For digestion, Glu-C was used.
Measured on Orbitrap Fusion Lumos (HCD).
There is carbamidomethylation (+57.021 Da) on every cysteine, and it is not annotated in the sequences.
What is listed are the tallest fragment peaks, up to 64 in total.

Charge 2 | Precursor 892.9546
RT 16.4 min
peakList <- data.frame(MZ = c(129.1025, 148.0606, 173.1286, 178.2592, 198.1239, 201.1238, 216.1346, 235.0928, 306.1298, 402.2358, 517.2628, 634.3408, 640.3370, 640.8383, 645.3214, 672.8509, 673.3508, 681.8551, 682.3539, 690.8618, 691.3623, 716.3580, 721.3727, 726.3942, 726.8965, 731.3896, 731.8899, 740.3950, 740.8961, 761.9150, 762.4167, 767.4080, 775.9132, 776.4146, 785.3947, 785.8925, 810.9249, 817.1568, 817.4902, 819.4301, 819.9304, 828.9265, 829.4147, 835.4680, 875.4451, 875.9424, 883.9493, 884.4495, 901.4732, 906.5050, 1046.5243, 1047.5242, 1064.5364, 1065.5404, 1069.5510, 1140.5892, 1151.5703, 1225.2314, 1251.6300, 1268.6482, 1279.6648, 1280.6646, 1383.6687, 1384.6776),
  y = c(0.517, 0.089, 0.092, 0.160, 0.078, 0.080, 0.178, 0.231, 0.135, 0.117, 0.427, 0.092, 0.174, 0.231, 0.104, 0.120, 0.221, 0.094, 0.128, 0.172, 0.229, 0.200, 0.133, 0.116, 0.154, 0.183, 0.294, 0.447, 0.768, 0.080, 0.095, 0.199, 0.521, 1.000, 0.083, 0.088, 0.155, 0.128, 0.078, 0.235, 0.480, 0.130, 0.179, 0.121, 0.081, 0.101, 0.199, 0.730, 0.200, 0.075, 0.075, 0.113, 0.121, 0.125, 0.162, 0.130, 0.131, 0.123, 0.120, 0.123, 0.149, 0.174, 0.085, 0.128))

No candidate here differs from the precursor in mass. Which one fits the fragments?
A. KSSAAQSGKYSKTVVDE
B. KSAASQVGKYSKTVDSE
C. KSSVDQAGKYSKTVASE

C

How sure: 0.99
Peak labels:
740.8961,b14^2+ isotope
775.9132,b15^2+
740.3950,b14^2+
517.2628,b5
731.8899,b14-H2O^2+ isotope
819.4301,b16^2+
640.8383,b12^2+ isotope
235.0928,y2
691.3623,b13^2+ isotope
901.4732,b9
716.3580,b7
883.9493,parent-H2O^2+
731.3896,b14-H2O^2+
216.1346,b2
640.3370,b12^2+
1280.6646,b12 isotope
690.8618,b13^2+
1069.5510,y10
1279.6648,b12
306.1298,y3
721.3727,y7
1151.5703,b11
1140.5892,y11
1384.6776,y13 isotope
682.3539,b13-H2O^2+ isotope
1065.5404,b10 isotope
1268.6482,y12
1064.5364,b10
1251.6300,y12-NH3
402.2358,b4
645.3214,b6
681.8551,b13-H2O^2+
173.1286,TV-CO internal
634.3408,y6
148.0606,y1
785.8925,y15^2+ isotope
1383.6687,y13
785.3947,y15^2+
201.1238,TV internal
198.1239,b2-H2O
1046.5243,b10-H2O